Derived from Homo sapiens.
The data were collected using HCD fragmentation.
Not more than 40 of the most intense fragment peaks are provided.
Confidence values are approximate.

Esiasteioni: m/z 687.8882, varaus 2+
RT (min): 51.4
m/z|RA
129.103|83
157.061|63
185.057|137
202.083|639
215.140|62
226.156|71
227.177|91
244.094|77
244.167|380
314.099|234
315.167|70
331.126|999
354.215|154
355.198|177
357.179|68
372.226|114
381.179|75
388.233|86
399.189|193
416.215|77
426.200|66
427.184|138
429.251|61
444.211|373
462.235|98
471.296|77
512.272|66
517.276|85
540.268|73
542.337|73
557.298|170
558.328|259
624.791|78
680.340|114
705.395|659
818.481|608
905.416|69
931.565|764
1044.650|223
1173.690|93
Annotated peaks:
244.167  y2
372.226  y3
471.296  y4
558.328  y5
705.395  y6
818.481  y7
931.565  y8
1044.650  y9
1173.690  y10
202.083  b2
331.126  b3
444.211  b4
557.298  b5
129.103  y1-H2O
226.156  y2-H2O
354.215  y3-H2O
355.198  y3-NH3
185.057  b2-NH3
314.099  b3-NH3
426.200  b4-H2O
427.184  b4-NH3
540.268  b5-NH3
416.215  a4
227.177  int. IL
244.094  int. NE
315.167  int. SVQ
357.179  int. NEI
462.235  int. FSVQ
Proposed peptide: SNEILIFSVQPK
Confidence in the match: very strong, 99%
Runners-up: nothing close
Modified residues: none
Precursor mass error: +4.6 ppm
Intensity explained: 87%
Bonds covered: 9 of 11
From protein: Kelch domain-containing protein 2 (KLHDC2, Q9Y2U9)
Taxon: Homo sapiens
Observed mass: 1373.762 Da
Residues whose order the peaks leave open: S1-N2, P11-K12
Looks chimeric with: HAHLTDTEIM(ox)TLVDETNMYEGVGR/4 at m/z 687.83, with y4 388.233, y5 517.276, y6 680.340, b8 905.416